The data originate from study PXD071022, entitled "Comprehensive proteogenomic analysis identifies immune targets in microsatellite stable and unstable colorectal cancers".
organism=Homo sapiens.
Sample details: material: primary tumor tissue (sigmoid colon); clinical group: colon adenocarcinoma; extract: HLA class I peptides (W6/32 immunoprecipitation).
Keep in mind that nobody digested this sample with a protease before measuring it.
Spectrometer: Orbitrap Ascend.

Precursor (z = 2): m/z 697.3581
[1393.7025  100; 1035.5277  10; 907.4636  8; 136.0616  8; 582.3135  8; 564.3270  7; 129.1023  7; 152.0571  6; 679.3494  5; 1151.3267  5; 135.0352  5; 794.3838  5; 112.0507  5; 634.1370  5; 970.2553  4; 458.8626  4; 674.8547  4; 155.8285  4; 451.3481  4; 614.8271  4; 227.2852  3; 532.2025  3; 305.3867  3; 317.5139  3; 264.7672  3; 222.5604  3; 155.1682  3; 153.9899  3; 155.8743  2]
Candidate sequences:
1. TEKQIDDNRKF (0.99)
Modified residues: none
Error: +1.4 ppm
Intensity explained: 63%
Backbone bonds with an ion: 7 of 10
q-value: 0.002
Peak labels:
[1393.7025  100 [parent]; 1035.5277  10 [y8]; 907.4636  8 [y7]; 136.0616  8 [none]; 582.3135  8 [y9++]; 564.3270  7 [y4]; 129.1023  7 [none]; 152.0571  6 [none]; 679.3494  5 [y5]; 1151.3267  5 [none]; 135.0352  5 [none]; 794.3838  5 [y6]; 112.0507  5 [none]; 634.1370  5 [none]; 970.2553  4 [none]; 458.8626  4 [none]; 674.8547  4 [none]; 155.8285  4 [none]; 451.3481  4 [none]; 614.8271  4 [b10++]; 227.2852  3 [none]; 532.2025  3 [none]; 305.3867  3 [none]; 317.5139  3 [none]; 264.7672  3 [none]; 222.5604  3 [none]; 155.1682  3 [none]; 153.9899  3 [none]; 155.8743  2 [none]]